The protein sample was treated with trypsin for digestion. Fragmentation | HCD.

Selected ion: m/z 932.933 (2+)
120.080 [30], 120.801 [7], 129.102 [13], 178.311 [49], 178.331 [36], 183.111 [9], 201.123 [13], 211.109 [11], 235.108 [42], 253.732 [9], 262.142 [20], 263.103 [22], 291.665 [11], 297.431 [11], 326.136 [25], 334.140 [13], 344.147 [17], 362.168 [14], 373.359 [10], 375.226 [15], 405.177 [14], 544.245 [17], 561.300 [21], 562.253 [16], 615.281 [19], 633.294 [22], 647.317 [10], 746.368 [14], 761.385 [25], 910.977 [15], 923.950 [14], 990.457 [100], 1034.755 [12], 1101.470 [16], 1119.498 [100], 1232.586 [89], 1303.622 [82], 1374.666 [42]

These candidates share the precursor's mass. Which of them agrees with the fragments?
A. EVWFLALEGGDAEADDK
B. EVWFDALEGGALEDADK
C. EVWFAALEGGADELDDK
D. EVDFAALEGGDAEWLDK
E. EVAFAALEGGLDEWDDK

D, sequence EVDFAALEGGDAEWLDK.

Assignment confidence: 99%
Marked peaks:
- 120.080: immonium F
- 129.102: y1-H2O+
- 201.123: a2+
- 211.109: b2-H2O+
- 235.108: internal-DF-CO
- 262.142: y2+
- 263.103: internal-DF
- 326.136: b3-H2O+
- 334.140: internal-DFA
- 344.147: b3+
- 375.226: y3+
- 405.177: internal-DFAA
- 544.245: b5-H2O+
- 561.300: y4+
- 562.253: b5+
- 615.281: b6-H2O+
- 633.294: b6+
- 746.368: b7+
- 761.385: y6+
- 990.457: y9+
- 1119.498: y10+
- 1232.586: y11+
- 1303.622: y12+
- 1374.666: y13+